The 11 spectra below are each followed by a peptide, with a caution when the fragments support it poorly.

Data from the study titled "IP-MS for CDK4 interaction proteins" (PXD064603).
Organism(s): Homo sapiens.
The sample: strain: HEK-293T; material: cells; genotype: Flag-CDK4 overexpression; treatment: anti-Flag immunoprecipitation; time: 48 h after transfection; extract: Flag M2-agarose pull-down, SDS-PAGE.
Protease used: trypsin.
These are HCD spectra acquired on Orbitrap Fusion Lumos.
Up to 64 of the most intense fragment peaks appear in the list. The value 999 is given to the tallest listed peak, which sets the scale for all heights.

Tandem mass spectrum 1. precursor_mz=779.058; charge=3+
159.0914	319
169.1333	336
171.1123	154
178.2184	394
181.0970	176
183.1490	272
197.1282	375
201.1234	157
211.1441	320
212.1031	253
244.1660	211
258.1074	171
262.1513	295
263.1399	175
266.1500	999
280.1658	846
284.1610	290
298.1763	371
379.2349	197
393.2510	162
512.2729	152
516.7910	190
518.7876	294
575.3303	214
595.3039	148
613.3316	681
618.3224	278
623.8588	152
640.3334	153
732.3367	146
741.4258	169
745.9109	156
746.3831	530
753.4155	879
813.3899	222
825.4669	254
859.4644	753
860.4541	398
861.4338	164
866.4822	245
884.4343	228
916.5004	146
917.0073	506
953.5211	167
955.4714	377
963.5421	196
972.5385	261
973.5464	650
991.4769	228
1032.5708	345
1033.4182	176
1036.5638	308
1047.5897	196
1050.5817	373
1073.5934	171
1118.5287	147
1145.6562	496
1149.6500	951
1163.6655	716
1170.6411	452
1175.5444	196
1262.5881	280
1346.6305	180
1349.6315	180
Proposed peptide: IGSSELQE[Methyl]FC[Carbamidomethyl]PTILQQLDSR
Est. probability: 0.20
Competing matches: IGSSE[Methyl]LQEFC[Carbamidomethyl]PTILQQLDSR (confidence 0.20)
Ion assignments, taking the likeliest candidate: b2 = 171.1123, y2 = 262.1513, y5 = 618.3224, y6 = 746.3831, y7 = 859.4644, y8 = 972.5385, y9 = 1073.5934, y10 = 1170.6411, b11 = 1262.5881

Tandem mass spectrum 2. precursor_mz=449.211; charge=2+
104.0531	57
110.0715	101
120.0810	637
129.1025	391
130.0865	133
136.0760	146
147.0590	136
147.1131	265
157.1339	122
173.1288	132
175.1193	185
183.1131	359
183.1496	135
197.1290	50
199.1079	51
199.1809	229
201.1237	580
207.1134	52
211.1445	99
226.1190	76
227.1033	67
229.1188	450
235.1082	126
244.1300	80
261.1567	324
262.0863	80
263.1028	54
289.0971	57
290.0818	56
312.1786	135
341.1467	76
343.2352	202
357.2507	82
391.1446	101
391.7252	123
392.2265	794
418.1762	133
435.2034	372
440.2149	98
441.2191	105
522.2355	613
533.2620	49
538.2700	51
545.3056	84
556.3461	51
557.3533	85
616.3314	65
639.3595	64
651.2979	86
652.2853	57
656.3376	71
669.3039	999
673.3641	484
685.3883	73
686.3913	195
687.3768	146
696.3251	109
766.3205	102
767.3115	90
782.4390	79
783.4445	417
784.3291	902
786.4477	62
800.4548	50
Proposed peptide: LDFSC[Propionamide]NK
Est. probability: 0.90
Molecular formula: C38H60N10O13S
Ion assignments: imm. F = 120.0810, y1-H2O = 129.1025, y1-NH3 = 130.0865, y1 = 147.1131, a2 = 201.1237, int(FS-CO) = 207.1134, b2 = 229.1188, int(FS) = 235.1082, y2-NH3 = 244.1300, y2 = 261.1567, int(SC[Propionamide]) = 262.0863, int(DF) = 263.1028, int(C[Propionamide]N) = 289.0971, y3-NH3 = 418.1762, y3 = 435.2034, y4 = 522.2355, y5-H2O = 651.2979, y5 = 669.3039, y6-H2O = 766.3205, y6-NH3 = 767.3115, y6 = 784.3291

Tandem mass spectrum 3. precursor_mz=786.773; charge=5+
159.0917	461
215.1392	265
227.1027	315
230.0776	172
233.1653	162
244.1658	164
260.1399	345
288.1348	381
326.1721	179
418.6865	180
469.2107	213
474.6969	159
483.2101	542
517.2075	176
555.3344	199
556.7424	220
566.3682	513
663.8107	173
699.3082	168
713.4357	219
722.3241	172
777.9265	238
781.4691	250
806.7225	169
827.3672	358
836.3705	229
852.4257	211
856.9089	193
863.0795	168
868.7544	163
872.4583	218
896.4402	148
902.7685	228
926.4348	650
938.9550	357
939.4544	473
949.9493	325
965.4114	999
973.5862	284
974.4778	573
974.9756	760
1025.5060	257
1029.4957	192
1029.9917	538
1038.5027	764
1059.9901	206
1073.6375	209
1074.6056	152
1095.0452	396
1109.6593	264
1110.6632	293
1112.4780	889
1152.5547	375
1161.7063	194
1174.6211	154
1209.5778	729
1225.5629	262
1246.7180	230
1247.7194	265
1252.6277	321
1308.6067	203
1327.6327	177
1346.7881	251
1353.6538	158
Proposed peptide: AQAHAENNEFITWNDIQAC[Propionamide]VDHVNLVVQEEHER
Est. probability: 0.70
Ion assignments: imm. W = 159.0917, int(IT) = 215.1392, int(ND) = 230.0776, int(TW-CO) = 260.1399, int(TW) = 288.1348, b8^2+ = 418.6865, b9-NH3^2+ = 474.6969, b9^2+ = 483.2101, int(TWND) = 517.2075, b10^2+ = 556.7424, b12^2+ = 663.8107, y5 = 699.3082, b7 = 722.3241, y20^3+ = 806.7225, y6 = 827.3672, b8 = 836.3705, y21^3+ = 868.7544, y7 = 926.4348, y15^2+ = 938.9550, y15^2+ iso1 = 939.4544, b9 = 965.4114, y16^2+ = 974.4778, y16^2+ iso1 = 974.9756, y8 = 1025.5060, y17-H2O^2+ = 1029.4957, y17-NH3^2+ = 1029.9917, y17^2+ = 1038.5027, y18^2+ = 1095.0452, b10 = 1112.4780, y19^2+ = 1152.5547, y20^2+ = 1209.5778, b11 = 1225.5629, y10 = 1252.6277, b12-H2O = 1308.6067

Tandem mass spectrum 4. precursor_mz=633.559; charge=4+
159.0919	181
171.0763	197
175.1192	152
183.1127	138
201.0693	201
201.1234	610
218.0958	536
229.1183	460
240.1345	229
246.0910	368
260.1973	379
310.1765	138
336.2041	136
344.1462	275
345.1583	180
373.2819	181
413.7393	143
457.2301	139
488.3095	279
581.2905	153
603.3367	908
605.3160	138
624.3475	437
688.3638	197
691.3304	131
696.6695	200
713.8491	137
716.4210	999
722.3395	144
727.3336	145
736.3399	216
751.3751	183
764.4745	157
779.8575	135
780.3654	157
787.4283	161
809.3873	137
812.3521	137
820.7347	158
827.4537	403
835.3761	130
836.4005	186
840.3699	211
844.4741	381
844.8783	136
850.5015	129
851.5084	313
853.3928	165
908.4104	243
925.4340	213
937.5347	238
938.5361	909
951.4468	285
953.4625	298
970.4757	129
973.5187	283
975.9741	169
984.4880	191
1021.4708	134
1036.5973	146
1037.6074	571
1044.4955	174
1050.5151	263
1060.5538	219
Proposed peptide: [Carbamidomethyl]-AC[Carbamidomethyl]VVHGSDLKDMTSEQLDDILK
Est. probability: 0.15
Competing matches: AC[Carbamidomethyl]VVH[Carbamidomethyl]GSDLKDMTSEQLDDILK (confidence 0.10); AC[Carbamidomethyl]VVHGSD[Carbamidomethyl]LKDMTSEQLDDILK (confidence 0.05); AC[Carbamidomethyl]VVHGSDLKD[Carbamidomethyl]MTSEQLDDILK (confidence 0.05)
Ion assignments, taking the likeliest candidate: y2 = 260.1973, int(VVH) = 336.2041, int(LDD) = 344.1462, y3 = 373.2819, y7-H2O^2+ = 413.7393, int(LDDI) = 457.2301, y4 = 488.3095, y5 = 603.3367, y6 = 716.4210, b13-H2O^2+ = 727.3336, b13^2+ = 736.3399, b14^2+ = 779.8575, b14^2+ iso1 = 780.3654, y7-NH3 = 827.4537, b15-H2O^2+ = 835.3761, y7 = 844.4741, b16^2+ = 908.4104, y8 = 973.5187, y9 = 1060.5538

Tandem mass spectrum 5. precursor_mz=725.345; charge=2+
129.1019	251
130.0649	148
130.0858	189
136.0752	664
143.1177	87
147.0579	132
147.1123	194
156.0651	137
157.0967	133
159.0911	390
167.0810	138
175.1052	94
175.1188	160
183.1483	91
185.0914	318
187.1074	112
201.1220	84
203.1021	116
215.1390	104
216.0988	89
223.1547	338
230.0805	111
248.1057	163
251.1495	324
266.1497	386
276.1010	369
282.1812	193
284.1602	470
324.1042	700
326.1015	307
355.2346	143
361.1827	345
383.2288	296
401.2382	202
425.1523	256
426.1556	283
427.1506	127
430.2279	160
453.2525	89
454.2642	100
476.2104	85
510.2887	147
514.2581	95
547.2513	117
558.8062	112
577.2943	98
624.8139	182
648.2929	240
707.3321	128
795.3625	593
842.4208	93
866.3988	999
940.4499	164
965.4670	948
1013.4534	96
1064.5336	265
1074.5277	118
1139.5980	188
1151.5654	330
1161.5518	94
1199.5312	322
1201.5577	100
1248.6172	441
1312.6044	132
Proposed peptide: HLWD[Carbamidomethyl]YTFGPEK
Est. probability: 0.70
Ion assignments: y1-H2O = 129.1019, y1-NH3 = 130.0858, imm. Y = 136.0752, y1 = 147.1123, imm. W = 159.0911, a2 = 223.1547, b2 = 251.1495, y4 = 430.2279, y5 = 577.2943, y10-NH3^2+ = 648.2929, y8 = 1013.4534, y9 = 1199.5312, y10 = 1312.6044

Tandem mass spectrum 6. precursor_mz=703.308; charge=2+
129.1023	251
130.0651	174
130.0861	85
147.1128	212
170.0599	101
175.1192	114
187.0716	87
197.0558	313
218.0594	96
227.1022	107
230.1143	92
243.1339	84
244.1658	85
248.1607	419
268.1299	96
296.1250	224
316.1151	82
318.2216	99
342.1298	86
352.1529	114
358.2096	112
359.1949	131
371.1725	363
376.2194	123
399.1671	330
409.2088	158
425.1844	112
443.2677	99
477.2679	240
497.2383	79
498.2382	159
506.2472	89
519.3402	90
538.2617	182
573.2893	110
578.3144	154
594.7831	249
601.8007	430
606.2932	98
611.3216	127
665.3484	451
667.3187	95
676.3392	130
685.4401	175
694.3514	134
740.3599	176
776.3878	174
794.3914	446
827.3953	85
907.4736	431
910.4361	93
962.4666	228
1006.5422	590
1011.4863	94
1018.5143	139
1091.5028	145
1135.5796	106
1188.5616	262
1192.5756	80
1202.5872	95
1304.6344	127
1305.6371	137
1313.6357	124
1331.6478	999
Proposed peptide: GC[Carbamidomethyl]PEDAAVC[Propionamide]AVDK
Est. probability: 0.35
Ion assignments: y1-H2O = 129.1023, y1-NH3 = 130.0861, y1 = 147.1128, b2 = 218.0594, y11^2+ = 594.7831, y5 = 606.2932, y9 = 962.4666, y10 = 1091.5028, y11 = 1188.5616

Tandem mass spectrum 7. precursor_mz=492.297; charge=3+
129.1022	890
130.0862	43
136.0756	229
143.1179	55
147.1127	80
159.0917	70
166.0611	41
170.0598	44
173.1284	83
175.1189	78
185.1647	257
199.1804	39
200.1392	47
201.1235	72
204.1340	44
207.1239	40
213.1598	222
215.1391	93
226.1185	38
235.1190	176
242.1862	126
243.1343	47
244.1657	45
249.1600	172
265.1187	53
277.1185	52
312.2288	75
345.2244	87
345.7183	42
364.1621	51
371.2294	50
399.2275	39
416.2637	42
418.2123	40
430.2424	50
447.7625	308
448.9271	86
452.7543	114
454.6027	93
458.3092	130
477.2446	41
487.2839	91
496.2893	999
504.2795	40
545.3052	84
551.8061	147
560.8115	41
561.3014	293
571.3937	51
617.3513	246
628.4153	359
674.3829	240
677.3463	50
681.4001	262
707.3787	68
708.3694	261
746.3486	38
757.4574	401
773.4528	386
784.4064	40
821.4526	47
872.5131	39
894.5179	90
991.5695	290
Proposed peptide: no peptide assigned

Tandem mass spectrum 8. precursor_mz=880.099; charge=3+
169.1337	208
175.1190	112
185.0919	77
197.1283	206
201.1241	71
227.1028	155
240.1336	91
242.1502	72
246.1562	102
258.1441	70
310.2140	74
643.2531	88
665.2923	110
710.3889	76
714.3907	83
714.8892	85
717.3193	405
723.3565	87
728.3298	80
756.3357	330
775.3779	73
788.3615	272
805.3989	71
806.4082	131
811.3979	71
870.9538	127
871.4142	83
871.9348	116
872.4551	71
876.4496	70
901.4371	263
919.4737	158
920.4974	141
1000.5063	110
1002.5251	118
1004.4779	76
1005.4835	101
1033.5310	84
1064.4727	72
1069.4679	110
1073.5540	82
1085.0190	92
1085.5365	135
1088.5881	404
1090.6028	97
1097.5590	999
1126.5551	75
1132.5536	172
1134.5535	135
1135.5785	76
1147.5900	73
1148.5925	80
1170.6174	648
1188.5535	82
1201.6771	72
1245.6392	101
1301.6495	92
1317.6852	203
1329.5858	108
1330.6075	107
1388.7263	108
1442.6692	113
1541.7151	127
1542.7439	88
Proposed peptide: FNDEHIPESPYLVPVIAPSDD[Carbamidomethyl]AR
Est. probability: 0.35
Competing matches: FNDEHIPESPYLVPVIAPSD[Carbamidomethyl]DAR (confidence 0.35)
Ion assignments, taking the likeliest candidate: y1 = 175.1190, y2 = 246.1562, int(LVP) = 310.2140, b5 = 643.2531, b11^2+ = 665.2923, y6 = 717.3193, b6 = 756.3357, y7 = 788.3615, y8 = 901.4371, y9 = 1000.5063, b9 = 1069.4679, y10 = 1097.5590, b21-NH3^2+ = 1188.5535, b11 = 1329.5858, b12 = 1442.6692, b13 = 1541.7151

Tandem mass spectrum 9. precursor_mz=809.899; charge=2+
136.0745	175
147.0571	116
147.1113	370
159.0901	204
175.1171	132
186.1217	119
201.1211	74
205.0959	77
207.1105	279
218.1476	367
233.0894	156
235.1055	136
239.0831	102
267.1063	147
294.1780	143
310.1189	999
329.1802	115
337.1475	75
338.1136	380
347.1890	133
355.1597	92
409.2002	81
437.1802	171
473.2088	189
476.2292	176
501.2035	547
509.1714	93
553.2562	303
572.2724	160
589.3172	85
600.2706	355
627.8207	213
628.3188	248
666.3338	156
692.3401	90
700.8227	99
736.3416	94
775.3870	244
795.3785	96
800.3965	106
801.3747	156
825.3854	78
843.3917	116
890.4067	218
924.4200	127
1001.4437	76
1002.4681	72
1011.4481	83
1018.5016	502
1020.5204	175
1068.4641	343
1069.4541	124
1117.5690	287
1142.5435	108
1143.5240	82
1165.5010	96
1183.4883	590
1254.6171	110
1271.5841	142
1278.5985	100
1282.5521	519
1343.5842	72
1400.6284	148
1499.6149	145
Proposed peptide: SFEHVKDWLEEAK at M+1
Est. probability: 0.99
Molecular formula: C74H108N18O23
Organism: Homo sapiens
Ion assignments: y1 = 147.1113, imm. W = 159.0901, y2-NH3 = 201.1211, a2 = 207.1105, y2 = 218.1476, b2 = 235.1055, int(EH) = 267.1063, y3-H2O = 329.1802, y3 = 347.1890, a4 = 473.2088, y4 = 476.2292, b4 = 501.2035, a5 = 572.2724, y5 = 589.3172, b5 = 600.2706, y10^2+ = 627.8207, y10^2+ iso1 = 628.3188, y11^2+ = 692.3401, b11^2+ = 700.8227, b12^2+ = 736.3416, y6 = 775.3870, b7-H2O = 825.3854, b7 = 843.3917, y7 = 890.4067, b8-H2O = 1011.4481, y8 = 1018.5016, y9 = 1117.5690, b9 = 1142.5435, y10 = 1254.6171, b10 = 1271.5841, b11 = 1400.6284

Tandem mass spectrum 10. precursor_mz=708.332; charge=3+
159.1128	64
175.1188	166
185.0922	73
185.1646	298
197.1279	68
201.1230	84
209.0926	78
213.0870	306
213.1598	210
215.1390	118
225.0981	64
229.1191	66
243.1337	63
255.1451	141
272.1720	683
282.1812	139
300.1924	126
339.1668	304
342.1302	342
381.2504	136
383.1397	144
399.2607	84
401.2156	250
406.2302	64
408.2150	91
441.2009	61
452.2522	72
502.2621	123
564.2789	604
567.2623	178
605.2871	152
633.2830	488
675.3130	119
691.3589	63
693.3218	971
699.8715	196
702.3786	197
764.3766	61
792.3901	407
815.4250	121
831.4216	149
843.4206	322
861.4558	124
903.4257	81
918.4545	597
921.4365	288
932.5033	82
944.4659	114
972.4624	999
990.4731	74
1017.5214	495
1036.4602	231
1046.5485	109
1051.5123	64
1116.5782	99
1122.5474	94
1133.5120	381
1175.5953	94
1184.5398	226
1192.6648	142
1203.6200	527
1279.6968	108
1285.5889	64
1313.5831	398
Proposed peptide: E[Methyl]PC[Carbamidomethyl]LHPLEPDEVEYEPR
Est. probability: 0.85
Molecular formula: C93H139N23O32S
Organism: Homo sapiens
Ion assignments: y1 = 175.1188, int(PD-CO) = 185.0922, int(EV-CO) = 201.1230, int(PD) = 213.0870, int(LE-CO) = 215.1390, int(EV) = 229.1191, int(LE) = 243.1337, y2-NH3 = 255.1451, y2 = 272.1720, int(EPD) = 342.1302, b3-H2O = 383.1397, y3 = 401.2156, int(PDEV) = 441.2009, y4 = 564.2789, y9^2+ = 567.2623, int(PC[Carbamidomethyl]LHP) = 605.2871, b5-H2O = 633.2830, y5-H2O = 675.3130, y5 = 693.3218, y6 = 792.3901, b7-H2O = 843.4206, y7-H2O = 903.4257, y7 = 921.4365, b8-H2O = 972.4624, b8 = 990.4731, y8 = 1036.4602, y9 = 1133.5120, b10-H2O = 1184.5398, b11-H2O = 1313.5831

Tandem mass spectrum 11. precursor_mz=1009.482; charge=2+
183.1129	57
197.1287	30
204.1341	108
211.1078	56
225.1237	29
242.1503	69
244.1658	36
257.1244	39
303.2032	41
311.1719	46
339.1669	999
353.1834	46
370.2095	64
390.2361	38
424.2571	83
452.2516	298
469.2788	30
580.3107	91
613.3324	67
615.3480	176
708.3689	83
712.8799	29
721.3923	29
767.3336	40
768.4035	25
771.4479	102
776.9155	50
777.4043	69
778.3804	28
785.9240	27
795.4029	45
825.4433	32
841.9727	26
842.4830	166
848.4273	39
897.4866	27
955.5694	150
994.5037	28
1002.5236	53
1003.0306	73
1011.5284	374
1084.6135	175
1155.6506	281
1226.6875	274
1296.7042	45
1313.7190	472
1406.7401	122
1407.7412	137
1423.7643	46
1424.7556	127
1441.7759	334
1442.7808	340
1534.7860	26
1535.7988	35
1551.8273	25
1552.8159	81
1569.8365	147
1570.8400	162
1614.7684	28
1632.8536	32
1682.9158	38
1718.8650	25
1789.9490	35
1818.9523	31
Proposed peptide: not identified